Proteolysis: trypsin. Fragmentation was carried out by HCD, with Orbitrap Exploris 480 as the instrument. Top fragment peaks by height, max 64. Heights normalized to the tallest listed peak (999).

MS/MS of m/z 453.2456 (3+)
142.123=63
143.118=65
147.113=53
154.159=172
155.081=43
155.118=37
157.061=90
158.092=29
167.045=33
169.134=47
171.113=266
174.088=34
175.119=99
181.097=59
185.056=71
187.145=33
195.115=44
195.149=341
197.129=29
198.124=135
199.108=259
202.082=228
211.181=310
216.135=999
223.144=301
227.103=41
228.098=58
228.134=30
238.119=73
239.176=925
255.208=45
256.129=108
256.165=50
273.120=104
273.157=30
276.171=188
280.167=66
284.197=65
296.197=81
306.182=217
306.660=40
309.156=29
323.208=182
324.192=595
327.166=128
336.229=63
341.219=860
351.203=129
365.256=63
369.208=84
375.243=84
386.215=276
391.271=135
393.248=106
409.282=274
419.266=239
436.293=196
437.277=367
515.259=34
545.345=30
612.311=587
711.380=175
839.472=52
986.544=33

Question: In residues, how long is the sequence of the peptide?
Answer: Residue count: 12.

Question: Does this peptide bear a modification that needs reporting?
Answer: No, nothing to report.

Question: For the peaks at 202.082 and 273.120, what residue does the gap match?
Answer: The distance between the peaks is 71.038, which fits the residue mass of alanine (A), 71.037.

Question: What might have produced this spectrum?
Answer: SNAVFKVPEPNR (prob. 99%)

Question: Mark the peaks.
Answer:
158.09 y1-NH3+
174.09 a2+
175.12 y1+
185.06 b2-NH3+
202.08 b2+
273.12 b3+
306.66 y5++
386.22 y3+
515.26 y4+
612.31 y5+
711.38 y6+
839.47 y7+
986.54 y8+

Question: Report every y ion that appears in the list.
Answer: y1, y3, y4, y5, y6, y7 and y8.

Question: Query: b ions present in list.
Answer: b2 and b3.

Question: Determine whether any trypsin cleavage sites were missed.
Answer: It contains 1, located after K6.